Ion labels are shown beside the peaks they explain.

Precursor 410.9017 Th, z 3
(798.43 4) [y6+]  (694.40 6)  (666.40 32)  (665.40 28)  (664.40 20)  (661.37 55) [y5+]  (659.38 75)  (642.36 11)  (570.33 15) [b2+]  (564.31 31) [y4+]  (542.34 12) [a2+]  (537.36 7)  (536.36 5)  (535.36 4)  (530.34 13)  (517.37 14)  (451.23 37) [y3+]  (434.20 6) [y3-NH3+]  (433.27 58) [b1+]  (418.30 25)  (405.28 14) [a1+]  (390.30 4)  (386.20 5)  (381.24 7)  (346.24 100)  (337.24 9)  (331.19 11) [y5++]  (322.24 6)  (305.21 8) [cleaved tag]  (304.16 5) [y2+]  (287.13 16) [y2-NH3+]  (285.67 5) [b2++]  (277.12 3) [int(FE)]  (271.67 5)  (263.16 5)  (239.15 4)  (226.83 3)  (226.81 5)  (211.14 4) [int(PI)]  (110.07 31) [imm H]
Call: (+304.21)-QHPIFER
Estimated probability: 99%
Modifications: a TMTpro tag on the N-terminus
Error: -0.7 ppm
Explained intensity: 45%
Bonds covered: 5 of 6
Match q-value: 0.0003
Neutral mass: 1229.683 Da
Residues whose order the peaks leave open: E6-R7

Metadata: Protein digestion was performed with trypsin. Measured on Orbitrap Fusion Lumos.